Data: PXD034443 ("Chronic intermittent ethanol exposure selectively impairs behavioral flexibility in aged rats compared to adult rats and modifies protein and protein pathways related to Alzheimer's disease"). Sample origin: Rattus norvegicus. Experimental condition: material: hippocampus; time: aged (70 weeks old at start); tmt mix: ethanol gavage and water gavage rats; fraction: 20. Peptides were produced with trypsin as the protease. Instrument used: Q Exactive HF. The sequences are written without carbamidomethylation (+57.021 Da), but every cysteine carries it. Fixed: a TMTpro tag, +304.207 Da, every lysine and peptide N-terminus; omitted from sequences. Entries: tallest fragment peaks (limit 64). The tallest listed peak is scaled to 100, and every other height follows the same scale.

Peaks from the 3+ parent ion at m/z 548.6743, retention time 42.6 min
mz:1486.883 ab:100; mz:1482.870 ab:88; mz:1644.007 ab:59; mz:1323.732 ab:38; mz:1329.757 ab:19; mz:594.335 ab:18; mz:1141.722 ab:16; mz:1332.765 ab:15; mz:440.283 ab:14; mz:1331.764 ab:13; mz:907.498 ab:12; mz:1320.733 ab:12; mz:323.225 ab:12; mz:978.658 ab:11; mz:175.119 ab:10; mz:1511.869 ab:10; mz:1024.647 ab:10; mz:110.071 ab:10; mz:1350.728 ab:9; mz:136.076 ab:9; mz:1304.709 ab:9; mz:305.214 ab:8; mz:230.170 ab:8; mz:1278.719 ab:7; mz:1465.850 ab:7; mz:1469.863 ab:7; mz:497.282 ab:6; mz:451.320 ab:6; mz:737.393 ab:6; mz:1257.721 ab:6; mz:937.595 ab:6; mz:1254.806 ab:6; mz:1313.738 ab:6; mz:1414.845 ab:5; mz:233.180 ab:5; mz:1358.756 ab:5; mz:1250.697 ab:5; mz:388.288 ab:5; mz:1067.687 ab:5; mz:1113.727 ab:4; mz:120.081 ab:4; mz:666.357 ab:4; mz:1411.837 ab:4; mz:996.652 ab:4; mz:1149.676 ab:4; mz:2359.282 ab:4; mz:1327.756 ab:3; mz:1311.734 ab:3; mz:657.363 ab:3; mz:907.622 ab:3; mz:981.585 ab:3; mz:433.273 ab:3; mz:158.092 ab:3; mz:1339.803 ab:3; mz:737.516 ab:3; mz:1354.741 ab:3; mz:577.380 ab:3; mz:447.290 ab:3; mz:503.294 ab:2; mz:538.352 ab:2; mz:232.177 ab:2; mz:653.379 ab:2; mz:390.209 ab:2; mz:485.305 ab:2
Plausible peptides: {"KGLAYIQSR": 0.90}
Modifications: only the fixed ones | Molecular formula: C62[13C]14H128N16[15N]4O19 | Calculated monoisotopic mass: 1643.0016 Da | Precursor mass error: -0.3 ppm | Explained intensity: 23% | Bonds covered: 6 of 8 | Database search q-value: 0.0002 | Precursor neutral mass: 1643.001 Da
Assignments:
mz,ion
1644.007,parent
1141.722,b5
907.498,y8
978.658,b4
175.119,y1
136.076,immonium Y
305.214,cleaved tag
737.393,y6
1254.806,b6
1113.727,a5
666.357,y5
907.622,b3
158.092,y1-NH3
737.516,b1
503.294,y4
390.209,y3